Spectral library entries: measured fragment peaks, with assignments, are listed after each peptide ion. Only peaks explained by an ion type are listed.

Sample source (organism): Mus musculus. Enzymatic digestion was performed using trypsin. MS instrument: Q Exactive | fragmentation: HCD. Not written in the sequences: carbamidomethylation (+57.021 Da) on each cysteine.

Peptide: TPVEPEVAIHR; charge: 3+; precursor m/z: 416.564
102.055 30 E immonium
110.072 24 H immonium
112.087 6 R-NH3 immonium
156.593 8 y(2)^2
169.134 34 int. PV-CO
171.113 25 a(2)
175.119 57 y(1)
181.097 7 b(2)-H2O
197.128 19 int. PV
199.108 20 b(2)
201.123 17 int. VE-CO
209.092 8 int. EP-H2O
213.134 7 y(3)^2
227.103 28 int. EP
229.118 11 int. VE
248.653 13 y(4)^2
280.165 6 b(3)-H2O
295.152 14 y(2)-NH3
312.178 54 y(2)
326.171 35 int. PVE
382.881 14 y(10)^3
409.204 14 b(4)-H2O
411.235 38 y(7)^2
425.262 57 y(3)
427.218 33 b(4)
466.751 11 y(8)-H2O^2
496.299 100 y(4)
516.291 8 y(9)-H2O^2
524.272 8 b(5)
595.368 36 y(5)
651.335 7 int. PVEPEV
653.314 26 b(6)
724.410 12 y(6)
821.463 28 y(7)
ID confidence: firm, 99%

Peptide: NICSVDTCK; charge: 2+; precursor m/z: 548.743
84.082 11 K-NH3 immonium
86.097 40 L/I immonium
87.056 6 a(1)
88.040 41 D immonium
129.103 27 y(1)-H2O
133.043 10 C(cam) immonium
147.113 6 y(1)
200.140 100 a(2)
228.135 8 b(2)
307.143 5 y(2)
408.191 10 y(3)
523.220 7 y(4)
709.318 20 y(6)
869.355 65 y(7)
ID confidence: firm, 99%